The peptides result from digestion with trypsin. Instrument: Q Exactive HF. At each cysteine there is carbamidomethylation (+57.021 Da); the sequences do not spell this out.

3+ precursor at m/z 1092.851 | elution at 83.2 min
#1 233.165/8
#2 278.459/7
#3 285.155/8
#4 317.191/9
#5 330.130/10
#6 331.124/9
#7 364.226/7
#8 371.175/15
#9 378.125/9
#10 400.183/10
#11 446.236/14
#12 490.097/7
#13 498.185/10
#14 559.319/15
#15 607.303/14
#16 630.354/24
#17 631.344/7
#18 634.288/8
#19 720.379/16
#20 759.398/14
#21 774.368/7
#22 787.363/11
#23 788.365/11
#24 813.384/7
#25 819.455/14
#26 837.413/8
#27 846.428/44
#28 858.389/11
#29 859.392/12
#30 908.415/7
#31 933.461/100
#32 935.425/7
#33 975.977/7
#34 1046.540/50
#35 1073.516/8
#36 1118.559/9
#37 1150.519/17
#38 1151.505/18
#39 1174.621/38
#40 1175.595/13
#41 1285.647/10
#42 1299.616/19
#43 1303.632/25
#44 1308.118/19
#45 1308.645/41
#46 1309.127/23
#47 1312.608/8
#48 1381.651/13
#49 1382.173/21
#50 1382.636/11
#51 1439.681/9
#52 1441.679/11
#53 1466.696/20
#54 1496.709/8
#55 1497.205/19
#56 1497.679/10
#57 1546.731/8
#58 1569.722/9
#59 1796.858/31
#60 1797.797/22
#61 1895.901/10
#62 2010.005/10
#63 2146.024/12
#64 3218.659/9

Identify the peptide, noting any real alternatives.
ANVDDFPLCVHLVSNEYEQLSSEALEAAR [99%]

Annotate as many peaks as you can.
y(9) 933.461; y(10) 1046.540; y(8) 846.428; y(11) 1174.621; y(16) 1796.858; y(12) 1303.632; y(6) 630.354; y(13) 1466.696; y(23)-NH3^2+ 1299.616; y(23)^2+ 1308.118; y(26)^2+ iso1 1497.205; internal PLCVHL 720.379; y(5) 559.319; internal PLC 371.175; y(4) 446.236; internal PLCVH 607.303; y(7) 759.398; b(12) 1381.651; y(19) 2146.024; b(5)-NH3 498.185; internal VDD 330.130; y(17) 1895.901; y(12)-H2O 1285.647; b(4) 400.183; internal SNE 331.124; y(3) 317.191; internal DDF 378.125; y(19)^2+ 1073.516; b(3) 285.155; y(26)^2+ 1496.709

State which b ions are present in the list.
b3, b4 and b12.

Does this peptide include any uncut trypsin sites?
None present.